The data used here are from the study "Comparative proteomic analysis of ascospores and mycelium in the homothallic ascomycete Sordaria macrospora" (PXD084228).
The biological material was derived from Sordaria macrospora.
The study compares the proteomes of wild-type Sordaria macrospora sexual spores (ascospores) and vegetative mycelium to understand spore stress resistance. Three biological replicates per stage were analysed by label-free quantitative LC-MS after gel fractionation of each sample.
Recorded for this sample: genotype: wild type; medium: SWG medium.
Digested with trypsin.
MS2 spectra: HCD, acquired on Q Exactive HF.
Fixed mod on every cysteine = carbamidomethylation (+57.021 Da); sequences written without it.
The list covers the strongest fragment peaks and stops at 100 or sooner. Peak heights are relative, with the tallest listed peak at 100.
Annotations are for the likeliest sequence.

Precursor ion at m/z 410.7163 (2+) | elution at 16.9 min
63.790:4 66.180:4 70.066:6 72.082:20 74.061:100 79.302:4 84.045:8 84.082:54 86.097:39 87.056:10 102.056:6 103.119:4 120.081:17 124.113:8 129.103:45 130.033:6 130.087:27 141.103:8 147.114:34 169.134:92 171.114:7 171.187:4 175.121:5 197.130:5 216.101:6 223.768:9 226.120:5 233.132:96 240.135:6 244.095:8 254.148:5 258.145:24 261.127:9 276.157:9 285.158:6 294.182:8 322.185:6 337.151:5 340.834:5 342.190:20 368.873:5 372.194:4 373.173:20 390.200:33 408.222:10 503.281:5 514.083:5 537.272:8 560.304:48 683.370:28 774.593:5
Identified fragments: y(1) +K at 147.114; y(2) +E at 276.157; y(3) +N at 390.200; y(4) +L at 503.281; y(5) +G at 560.304; b(2) +M[+15.9949]L at 261.127; y(1)-H2O at 129.103; y(1)-NH3 at 130.087; y(2)-H2O at 258.145; y(3)-H2O at 372.194; y(3)-NH3 at 373.173; b(2)-CH4SO at 197.130; a(2) at 233.132; internal-GLN at 285.158; imm. E-H2O at 84.045; imm. K-NH3 at 84.082; imm. L/I at 86.097; imm. N at 87.056; imm. E at 102.056
Call: M[+15.9949]LGLNEK
Posterior probability: 0.99
Elemental formula: C34H61N9O12S
Calculated monoisotopic mass: 819.4160 Da
Mass error: +2.4 ppm
Cleavages seen: 5 of 6
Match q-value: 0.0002
Taxon: Sordaria macrospora
Stretches of unproven order: M1-L2